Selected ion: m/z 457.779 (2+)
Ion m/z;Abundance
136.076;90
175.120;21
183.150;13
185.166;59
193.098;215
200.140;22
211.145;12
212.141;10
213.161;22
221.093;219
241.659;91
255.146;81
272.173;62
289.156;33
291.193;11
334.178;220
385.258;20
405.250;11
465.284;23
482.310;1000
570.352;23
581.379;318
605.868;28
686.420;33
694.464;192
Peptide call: GYIVPLPR
Chance of being right: 0.99
Other contenders: nothing close
Formula: C44H71N11O10
Matched intensity: 94%
Bond coverage: 6 of 7
Source protein: Uncharacterized protein (DVU_0614, Q72EG4)
Residues: 12-19
Protein's organism: Nitratidesulfovibrio vulgaris
Order taken from the database: G1-Y2
Matched peaks: 136.076 [immonium Y], 175.120 [y1], 183.150 [int. PL-CO], 185.166 [int. IV-CO], 193.098 [a2], 211.145 [int. PL], 213.161 [int. IV], 221.093 [b2], 241.659 [y4²⁺], 255.146 [y2-NH3], 272.173 [y2], 291.193 [y5²⁺], 334.178 [b3], 385.258 [y3], 465.284 [y4-NH3], 482.310 [y4], 581.379 [y5], 694.464 [y6]

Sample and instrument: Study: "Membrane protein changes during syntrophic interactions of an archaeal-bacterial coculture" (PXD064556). Organisms in this study: Nitratidesulfovibrio vulgaris str. Hildenborough and Methanococcus maripaludis S2. Experimental condition: material: whole cells; medium: CCMA medium, anaerobic, 37 °C; time: stationary phase. The protein sample was treated with trypsin for digestion. Instrument: Orbitrap Exploris 480, HCD.